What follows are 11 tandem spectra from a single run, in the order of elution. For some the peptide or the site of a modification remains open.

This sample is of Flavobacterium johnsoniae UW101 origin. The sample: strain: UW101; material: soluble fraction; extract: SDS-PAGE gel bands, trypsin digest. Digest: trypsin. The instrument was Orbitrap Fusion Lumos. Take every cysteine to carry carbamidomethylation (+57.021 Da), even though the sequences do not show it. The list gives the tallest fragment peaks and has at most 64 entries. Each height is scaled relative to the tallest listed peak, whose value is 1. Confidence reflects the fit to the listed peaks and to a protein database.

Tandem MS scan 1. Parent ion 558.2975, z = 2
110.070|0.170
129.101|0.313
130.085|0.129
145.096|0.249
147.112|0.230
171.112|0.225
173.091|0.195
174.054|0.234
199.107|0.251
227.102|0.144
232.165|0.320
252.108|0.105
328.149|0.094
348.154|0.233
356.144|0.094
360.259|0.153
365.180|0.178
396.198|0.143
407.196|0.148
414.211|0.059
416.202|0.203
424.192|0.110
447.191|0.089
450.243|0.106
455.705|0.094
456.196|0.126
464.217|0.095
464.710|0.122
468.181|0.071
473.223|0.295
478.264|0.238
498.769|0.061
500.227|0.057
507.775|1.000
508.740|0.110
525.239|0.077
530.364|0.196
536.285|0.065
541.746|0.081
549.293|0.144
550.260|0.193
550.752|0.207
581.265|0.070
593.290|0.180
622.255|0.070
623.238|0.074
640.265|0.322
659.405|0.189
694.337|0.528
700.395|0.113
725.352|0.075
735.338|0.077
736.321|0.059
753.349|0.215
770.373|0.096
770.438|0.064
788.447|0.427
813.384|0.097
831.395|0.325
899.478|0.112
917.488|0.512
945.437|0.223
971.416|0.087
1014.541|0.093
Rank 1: TPEEEGLK[+28.0313]GK 0.45; else other 0.55
What each peak is:
147.112	y1 +K
360.259	y3 +K[+28.0313]G
530.364	y5 +GL
659.405	y6 +E
788.447	y7 +E
917.488	y8 +E
1014.541	y9 +P
507.775	y9^2+
199.107	b2 +TP
328.149	b3 +E
129.101	y1-H2O
130.085	y1-NH3
770.438	y7-H2O
899.478	y8-H2O
450.243	y8-H2O^2+
498.769	y9-H2O^2+
171.112	a2
549.293	parent-H2O^2+
356.144	int PEE

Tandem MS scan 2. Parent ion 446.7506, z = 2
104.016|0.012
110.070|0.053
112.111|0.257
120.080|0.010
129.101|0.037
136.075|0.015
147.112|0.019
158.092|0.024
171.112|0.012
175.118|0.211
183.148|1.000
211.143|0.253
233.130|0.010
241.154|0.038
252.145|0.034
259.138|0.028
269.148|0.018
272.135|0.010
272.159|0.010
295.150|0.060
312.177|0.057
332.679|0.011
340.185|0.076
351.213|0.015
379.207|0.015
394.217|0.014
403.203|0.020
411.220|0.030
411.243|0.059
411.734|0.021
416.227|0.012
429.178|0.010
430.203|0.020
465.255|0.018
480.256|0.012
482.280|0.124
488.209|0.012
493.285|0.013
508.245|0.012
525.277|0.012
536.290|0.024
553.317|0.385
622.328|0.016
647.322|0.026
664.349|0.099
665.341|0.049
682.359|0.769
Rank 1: [+26.0157]-ALEAAVHR 0.85; else other 0.15
What each peak is:
175.118	y1 +R
312.177	y2 +H
411.243	y3 +V
482.280	y4 +A
553.317	y5 +A
682.359	y6 +E
211.143	b2 +[+26.0157]-AL
340.185	b3 +E
411.220	b4 +A
158.092	y1-NH3
295.150	y2-NH3
394.217	y3-NH3
465.255	y4-NH3
233.130	y4-NH3^2+
536.290	y5-NH3
664.349	y6-H2O
332.679	y6-H2O^2+
183.148	a2
171.112	int AV
379.207	int AAVH
110.070	imm. H

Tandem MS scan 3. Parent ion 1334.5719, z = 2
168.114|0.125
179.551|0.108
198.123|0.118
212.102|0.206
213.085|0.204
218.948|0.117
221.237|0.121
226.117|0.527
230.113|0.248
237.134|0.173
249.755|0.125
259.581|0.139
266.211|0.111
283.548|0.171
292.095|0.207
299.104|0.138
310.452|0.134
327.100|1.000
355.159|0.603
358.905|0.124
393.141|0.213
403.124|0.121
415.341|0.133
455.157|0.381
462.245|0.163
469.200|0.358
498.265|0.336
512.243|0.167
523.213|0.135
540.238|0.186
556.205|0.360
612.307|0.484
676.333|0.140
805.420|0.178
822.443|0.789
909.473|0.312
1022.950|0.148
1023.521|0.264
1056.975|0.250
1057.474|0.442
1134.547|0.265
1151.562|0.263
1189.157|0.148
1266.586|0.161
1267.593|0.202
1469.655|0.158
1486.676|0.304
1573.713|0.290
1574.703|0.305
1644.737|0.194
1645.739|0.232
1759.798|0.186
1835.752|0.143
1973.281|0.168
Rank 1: YM[+31.9898]QTPQENASGYDQNSPINHVDK 0.85; else other 0.15
Molecular formula: C111H166N32O43S
What each peak is:
498.265	y4
612.307	y5 +N
822.443	y7 +PI
909.473	y8 +S
1023.521	y9 +N
1486.676	y13
1573.713	y14 +S
1644.737	y15 +A
1056.975	y19^2+
327.100	b2 +YM[+31.9898]
455.157	b3 +Q
556.205	b4 +T
805.420	y7-NH3
1134.547	y10-NH3
1469.655	y13-NH3
299.104	a2
198.123	int PQ-CO
212.102	int QT-H2O
226.117	int PQ
230.113	int QT
237.134	int HV
292.095	int M[+31.9898]Q
355.159	int PQE
393.141	int M[+31.9898]QT
462.245	int PINH
469.200	int PQEN
540.238	int PQENA
676.333	int PINHVD
1057.474	y19^2+ 13C
1645.739	y15 13C

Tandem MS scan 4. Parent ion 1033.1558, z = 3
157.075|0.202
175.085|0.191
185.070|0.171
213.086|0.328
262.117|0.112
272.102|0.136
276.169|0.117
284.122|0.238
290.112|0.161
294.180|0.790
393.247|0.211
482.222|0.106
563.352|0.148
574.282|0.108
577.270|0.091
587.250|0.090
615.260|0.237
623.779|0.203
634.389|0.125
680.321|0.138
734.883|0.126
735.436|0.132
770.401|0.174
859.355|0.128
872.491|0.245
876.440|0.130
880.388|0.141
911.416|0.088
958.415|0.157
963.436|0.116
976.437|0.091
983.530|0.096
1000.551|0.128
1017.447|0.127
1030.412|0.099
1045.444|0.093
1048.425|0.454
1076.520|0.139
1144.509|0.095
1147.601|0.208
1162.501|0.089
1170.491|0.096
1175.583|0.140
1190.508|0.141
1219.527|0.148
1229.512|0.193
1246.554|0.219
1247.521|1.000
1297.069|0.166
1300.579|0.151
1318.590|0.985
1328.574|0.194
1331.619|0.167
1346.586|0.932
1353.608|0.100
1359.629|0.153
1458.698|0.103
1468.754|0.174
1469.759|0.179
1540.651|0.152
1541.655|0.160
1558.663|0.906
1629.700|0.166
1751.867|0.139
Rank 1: W[+15.9949]SVSGDREDAAGVPDAPSHFQHTAGLVFK 0.75; else other 0.25
What each peak is:
294.180	y2 +FK
393.247	y3 +V
563.352	y5 +GL
634.389	y6 +A
735.436	y7 +T
872.491	y8 +H
1000.551	y9 +Q
1468.754	y13
734.883	y13^2+
770.401	y14^2+ +A
1751.867	y16 +PD
876.440	y16^2+
290.112	b2 +W[+15.9949]S
1048.425	b9
1190.508	b11 +AA
1247.521	b12 +G
1346.586	b13 +V
1558.663	b15 +PD
1629.700	b16 +A
276.169	y2-H2O
983.530	y9-NH3
272.102	b2-H2O
1030.412	b9-H2O
1229.512	b12-H2O
615.260	b12-H2O^2+
1328.574	b13-H2O
1540.651	b15-H2O
175.085	a1
262.117	a2
1162.501	a11
1219.527	a12
1318.590	a13
213.086	int PD
284.122	int PDA
1469.759	y13 13C
1541.655	b15-H2O 13C

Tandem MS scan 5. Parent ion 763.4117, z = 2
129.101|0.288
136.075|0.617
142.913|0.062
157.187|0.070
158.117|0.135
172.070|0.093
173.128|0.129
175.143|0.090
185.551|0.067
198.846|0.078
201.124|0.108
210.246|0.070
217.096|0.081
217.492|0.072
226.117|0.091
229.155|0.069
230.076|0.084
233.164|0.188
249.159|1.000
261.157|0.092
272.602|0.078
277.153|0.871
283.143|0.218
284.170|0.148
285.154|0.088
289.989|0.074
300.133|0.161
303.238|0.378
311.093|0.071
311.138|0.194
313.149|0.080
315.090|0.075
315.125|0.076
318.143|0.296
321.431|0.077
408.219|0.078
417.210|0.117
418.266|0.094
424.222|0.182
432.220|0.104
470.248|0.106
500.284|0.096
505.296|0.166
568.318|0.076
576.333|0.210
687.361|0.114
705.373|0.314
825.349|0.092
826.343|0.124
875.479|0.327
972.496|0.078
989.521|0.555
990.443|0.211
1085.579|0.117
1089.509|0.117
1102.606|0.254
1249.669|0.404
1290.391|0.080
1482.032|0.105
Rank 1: IYFLNGIEASDKK[+28.0313] 0.45; else IYFLNGIEASDK[+28.0313]K 0.40
Positional isomers that this scan does not fully resolve.
What each peak is for the first candidate:
175.143	y1 +K[+28.0313]
303.238	y2 +K
418.266	y3 +D
505.296	y4 +S
576.333	y5 +A
705.373	y6 +E
875.479	y8 +GI
989.521	y9 +N
1102.606	y10 +L
1249.669	y11 +F
277.153	b2 +IY
424.222	b3 +F
158.117	y1-NH3
687.361	y6-H2O
972.496	y9-NH3
1085.579	y10-NH3
249.159	a2
172.070	int NG
233.164	int FL-CO
261.157	int FL
283.143	int YF-CO
285.154	int LNG
311.138	int YF
432.220	int FLNG
136.075	imm. Y

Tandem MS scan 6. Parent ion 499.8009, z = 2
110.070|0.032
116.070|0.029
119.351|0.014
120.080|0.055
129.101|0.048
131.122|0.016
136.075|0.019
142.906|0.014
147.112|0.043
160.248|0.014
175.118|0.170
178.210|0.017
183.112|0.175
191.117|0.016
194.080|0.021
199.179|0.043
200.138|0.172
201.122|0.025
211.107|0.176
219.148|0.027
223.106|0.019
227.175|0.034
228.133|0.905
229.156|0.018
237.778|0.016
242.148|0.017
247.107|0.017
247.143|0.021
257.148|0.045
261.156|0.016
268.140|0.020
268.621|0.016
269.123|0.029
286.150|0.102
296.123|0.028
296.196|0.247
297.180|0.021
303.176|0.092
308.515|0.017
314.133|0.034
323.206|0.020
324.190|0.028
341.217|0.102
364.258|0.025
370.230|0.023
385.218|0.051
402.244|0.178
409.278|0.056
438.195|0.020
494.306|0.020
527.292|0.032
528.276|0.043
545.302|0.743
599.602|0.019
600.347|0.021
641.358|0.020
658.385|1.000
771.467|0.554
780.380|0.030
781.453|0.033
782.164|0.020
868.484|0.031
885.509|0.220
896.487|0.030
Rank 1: LNILE[+14.0157]VQR 0.90
Molecular formula: C44H79N13O13
What each peak is:
175.118	y1 +R
303.176	y2 +Q
402.244	y3 +V
545.302	y4 +E[+14.0157]
658.385	y5 +L
771.467	y6 +I
885.509	y7 +N
228.133	b2 +LN
341.217	b3 +I
286.150	y2-NH3
385.218	y3-NH3
527.292	y4-H2O
528.276	y4-NH3
641.358	y5-NH3
868.484	y7-NH3
211.107	b2-NH3
323.206	b3-H2O
324.190	b3-NH3
200.138	a2
199.179	int IL-CO
227.175	int IL
229.156	int LE[+14.0157]-CO
257.148	int LE[+14.0157]
370.230	int ILE[+14.0157]

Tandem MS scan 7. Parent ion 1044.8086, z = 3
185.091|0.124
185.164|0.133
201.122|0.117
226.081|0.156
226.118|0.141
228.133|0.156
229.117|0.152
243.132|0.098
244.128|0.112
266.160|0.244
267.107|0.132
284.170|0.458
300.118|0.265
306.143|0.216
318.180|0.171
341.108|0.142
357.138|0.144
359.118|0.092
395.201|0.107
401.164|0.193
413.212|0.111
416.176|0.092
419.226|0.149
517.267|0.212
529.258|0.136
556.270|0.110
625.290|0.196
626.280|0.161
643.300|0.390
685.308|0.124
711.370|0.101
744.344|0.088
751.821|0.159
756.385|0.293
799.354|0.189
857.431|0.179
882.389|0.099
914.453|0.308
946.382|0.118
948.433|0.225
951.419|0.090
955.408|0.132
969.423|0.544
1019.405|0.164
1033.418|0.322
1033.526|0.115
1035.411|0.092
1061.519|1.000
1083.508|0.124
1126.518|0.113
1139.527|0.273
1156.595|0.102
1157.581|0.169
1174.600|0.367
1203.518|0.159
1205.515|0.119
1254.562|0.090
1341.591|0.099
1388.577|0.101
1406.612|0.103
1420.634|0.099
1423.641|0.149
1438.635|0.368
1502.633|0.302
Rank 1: IGDDKNITGFIVENDPSNGISM[+15.9949]NEE[+14.0157]EHK 0.85; else other 0.15
Molecular formula: C131H206N36O51S
What each peak is:
284.170	y2 +HK
413.212	y3 +E
556.270	y4 +E[+14.0157]
685.308	y5 +E
799.354	y6 +N
946.382	y7 +M[+15.9949]
1033.418	y8 +S
1203.518	y10 +GI
401.164	b4
529.258	b5 +K
643.300	b6 +N
756.385	b7 +I
857.431	b8 +T
914.453	b9 +G
1061.519	b10 +F
1174.600	b11 +I
266.160	y2-H2O
395.201	y3-H2O
882.389	y7-CH4SO
969.423	y8-CH4SO
1139.527	y10-CH4SO
625.290	b6-H2O
626.280	b6-NH3
1156.595	b11-H2O
1157.581	b11-NH3
1033.526	a10
185.091	int PS
201.122	int IS
228.133	int NI
229.117	int VE
244.128	int DK
267.107	int EH
300.118	int DPS
306.143	int TGF
318.180	int GFI
341.108	int END-H2O
359.118	int END
416.176	int GDDK
419.226	int ITGF

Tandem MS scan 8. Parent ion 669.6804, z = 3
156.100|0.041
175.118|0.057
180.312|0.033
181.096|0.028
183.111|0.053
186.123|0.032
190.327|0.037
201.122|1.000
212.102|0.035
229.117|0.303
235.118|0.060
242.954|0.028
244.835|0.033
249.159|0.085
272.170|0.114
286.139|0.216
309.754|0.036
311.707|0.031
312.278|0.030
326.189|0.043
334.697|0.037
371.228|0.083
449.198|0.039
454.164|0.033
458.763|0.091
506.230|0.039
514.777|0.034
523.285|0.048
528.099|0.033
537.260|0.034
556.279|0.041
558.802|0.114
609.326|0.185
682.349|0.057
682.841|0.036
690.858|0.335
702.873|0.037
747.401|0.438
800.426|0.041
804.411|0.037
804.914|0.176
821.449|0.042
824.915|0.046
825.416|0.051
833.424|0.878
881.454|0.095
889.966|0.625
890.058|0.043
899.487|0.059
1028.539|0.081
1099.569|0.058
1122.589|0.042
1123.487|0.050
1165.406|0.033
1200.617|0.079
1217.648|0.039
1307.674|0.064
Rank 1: DIIGDIYTAEVH[+15.9949]HVRPR 0.35; else DIIGDIYTAEVHH[+15.9949]VRPR 0.35; else other 0.30
Positional isomers that this scan does not fully resolve.
What each peak is for the first candidate:
175.118	y1 +R
272.170	y2 +P
458.763	y7^2+
523.285	y8^2+ +E
558.802	y9^2+ +A
1217.648	y10 +T
609.326	y10^2+
690.858	y11^2+ +Y
747.401	y12^2+ +I
804.914	y13^2+ +D
833.424	y14^2+ +G
889.966	y15^2+ +I
229.117	b2 +DI
800.426	y6-NH3
899.487	y7-NH3
1028.539	y8-NH3
1099.569	y9-NH3
1200.617	y10-NH3
682.349	y11-NH3^2+
824.915	y14-NH3^2+
881.454	y15-NH3^2+
201.122	a2
286.139	int IGD
825.416	y14-NH3^2+ 13C

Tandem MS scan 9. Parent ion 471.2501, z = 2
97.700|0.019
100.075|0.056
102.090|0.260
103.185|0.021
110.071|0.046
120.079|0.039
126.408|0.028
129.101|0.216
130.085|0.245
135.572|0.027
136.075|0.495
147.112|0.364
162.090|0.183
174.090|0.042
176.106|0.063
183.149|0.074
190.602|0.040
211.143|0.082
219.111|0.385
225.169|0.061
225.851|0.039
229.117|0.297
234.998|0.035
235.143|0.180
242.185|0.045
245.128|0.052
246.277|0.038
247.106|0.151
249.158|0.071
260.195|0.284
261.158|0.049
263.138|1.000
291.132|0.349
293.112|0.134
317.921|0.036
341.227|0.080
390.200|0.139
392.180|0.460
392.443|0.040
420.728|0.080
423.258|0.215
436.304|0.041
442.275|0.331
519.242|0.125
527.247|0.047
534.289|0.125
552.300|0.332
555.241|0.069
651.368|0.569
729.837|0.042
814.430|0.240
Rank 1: [+26.0157]-TYVEYIK 0.90
What each peak is:
147.112	y1 +K
260.195	y2 +I
423.258	y3 +Y
552.300	y4 +E
651.368	y5 +V
814.430	y6 +Y
291.132	b2 +[+26.0157]-TY
390.200	b3 +V
519.242	b4 +E
129.101	y1-H2O
130.085	y1-NH3
242.185	y2-H2O
534.289	y4-H2O
100.075	a1
263.138	a2
229.117	int VE
293.112	int EY
392.180	int YVE
555.241	int YVEY
136.075	imm. Y

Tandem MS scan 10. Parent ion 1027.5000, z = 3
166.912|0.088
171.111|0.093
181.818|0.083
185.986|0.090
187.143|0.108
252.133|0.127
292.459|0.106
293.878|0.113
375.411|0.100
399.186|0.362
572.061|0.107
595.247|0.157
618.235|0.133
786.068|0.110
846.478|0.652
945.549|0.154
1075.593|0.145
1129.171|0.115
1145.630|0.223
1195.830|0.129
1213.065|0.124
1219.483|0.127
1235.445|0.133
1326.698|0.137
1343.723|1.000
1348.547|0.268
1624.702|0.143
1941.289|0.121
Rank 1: EGQM[+15.9949]YH[+15.9949]AGVDDLYLIPTAEVPVTNLFR 0.35; else other 0.65
What each peak is:
846.478	y7
945.549	y8 +V
1145.630	y10 +AE
1343.723	y12 +PT
1235.445	b11
618.235	b11^2+
1348.547	b12 +L
1624.702	b14 +YL
1326.698	y12-NH3
399.186	int PTAE

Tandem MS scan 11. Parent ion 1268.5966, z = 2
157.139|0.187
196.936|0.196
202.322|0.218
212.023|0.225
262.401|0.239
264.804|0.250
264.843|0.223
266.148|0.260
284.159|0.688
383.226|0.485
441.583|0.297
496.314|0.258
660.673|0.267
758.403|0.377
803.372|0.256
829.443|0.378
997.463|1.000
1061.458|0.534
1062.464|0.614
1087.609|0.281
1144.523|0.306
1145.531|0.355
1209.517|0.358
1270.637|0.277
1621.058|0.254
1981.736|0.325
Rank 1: [+42.0106]-QIVLFDAIEDAAFPEVNNM[+15.9949]EGR 0.40; else other 0.60
What each peak is:
1061.458	y9
284.159	b2 +[+42.0106]-QI
383.226	b3 +V
496.314	b4 +L
758.403	b6 +FD
829.443	b7 +A
997.463	y9-CH4SO
266.148	b2-H2O
1062.464	y9 13C